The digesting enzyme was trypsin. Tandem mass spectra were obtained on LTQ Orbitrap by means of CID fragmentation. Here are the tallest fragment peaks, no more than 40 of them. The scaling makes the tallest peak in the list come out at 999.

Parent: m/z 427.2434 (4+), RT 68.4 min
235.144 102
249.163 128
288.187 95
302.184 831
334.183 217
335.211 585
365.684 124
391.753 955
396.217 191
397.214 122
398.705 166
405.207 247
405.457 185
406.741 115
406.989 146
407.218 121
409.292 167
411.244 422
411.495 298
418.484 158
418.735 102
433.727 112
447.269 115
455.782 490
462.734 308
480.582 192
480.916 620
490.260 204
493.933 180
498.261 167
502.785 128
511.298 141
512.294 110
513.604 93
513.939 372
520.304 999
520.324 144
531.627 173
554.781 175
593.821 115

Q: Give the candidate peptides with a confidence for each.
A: LLHGVM(ox)EQLGIARPR
Assignment confidence: 0.99

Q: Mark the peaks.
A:
* 335.21 = y6++
* 391.75 = y7++
* 455.78 = y8++
* 520.30 = y9++
* 593.82 = y10++
* 396.22 = y10+++
* 493.93 = y13+++
* 531.63 = y14+++
* 520.32 = b5
* 334.18 = b6++
* 398.71 = b7++
* 462.73 = b8++
* 411.24 = y3-NH3
* 447.27 = y8-NH3++
* 511.30 = y9-H2O++

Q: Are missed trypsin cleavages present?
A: It has none.

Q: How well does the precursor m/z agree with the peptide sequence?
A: The error is -0.7 ppm, given a calculated m/z of 427.2437.

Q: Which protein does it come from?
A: Neuroendocrine protein 7B2 (Scg5, P12961), residues 43 to 57.